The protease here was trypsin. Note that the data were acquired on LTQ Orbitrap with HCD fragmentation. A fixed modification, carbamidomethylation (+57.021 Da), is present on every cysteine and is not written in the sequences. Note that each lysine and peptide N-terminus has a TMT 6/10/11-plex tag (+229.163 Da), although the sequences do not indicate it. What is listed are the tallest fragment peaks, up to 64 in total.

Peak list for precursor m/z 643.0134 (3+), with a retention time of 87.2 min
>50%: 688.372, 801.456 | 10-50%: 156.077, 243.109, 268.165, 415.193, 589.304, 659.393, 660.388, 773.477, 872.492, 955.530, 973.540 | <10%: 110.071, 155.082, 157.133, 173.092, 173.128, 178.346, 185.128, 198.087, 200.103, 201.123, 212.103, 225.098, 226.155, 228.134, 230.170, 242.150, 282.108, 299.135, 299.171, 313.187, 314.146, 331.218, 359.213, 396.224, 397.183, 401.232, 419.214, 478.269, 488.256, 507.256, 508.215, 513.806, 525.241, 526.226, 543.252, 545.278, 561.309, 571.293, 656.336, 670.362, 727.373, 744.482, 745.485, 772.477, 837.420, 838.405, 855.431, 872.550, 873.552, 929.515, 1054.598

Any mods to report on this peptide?
None to report.

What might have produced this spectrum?
EETVLATVQALQTASH (0.99)

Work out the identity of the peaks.
688.372 b4 | 801.456 b5 | 589.304 b3 | 955.530 b7-H2O | 156.077 y1 | 872.492 b6 | 243.109 y2 | 415.193 y4 | 973.540 b7 | 488.256 b2 | 727.373 y7 | 526.226 y5-NH3 | 670.362 b4-H2O | 656.336 y6 | 571.293 b3-H2O | 225.098 y2-H2O | 173.128 int. TV-CO | 314.146 y3 | 838.405 y8-NH3 | 110.071 immonium H | 230.170 cleaved tag | 313.187 int. QAL | 155.082 int. AT-H2O | 525.241 y5-H2O | 228.134 int. VQ | 201.123 int. TV | 242.150 int. LQ | 543.252 y5 | 359.213 b1 | 331.218 a1 | 200.103 int. QA | 561.309 a3 | 173.092 int. AT | 157.133 int. LA-CO | 837.420 y8-H2O | 185.128 int. LA | 855.431 y8 | 1054.598 b8-H2O | 397.183 y4-H2O | 299.171 int. VQA | 419.214 y8-H2O++

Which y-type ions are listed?
y1, y2, y3, y4, y5, y6, y7 and y8.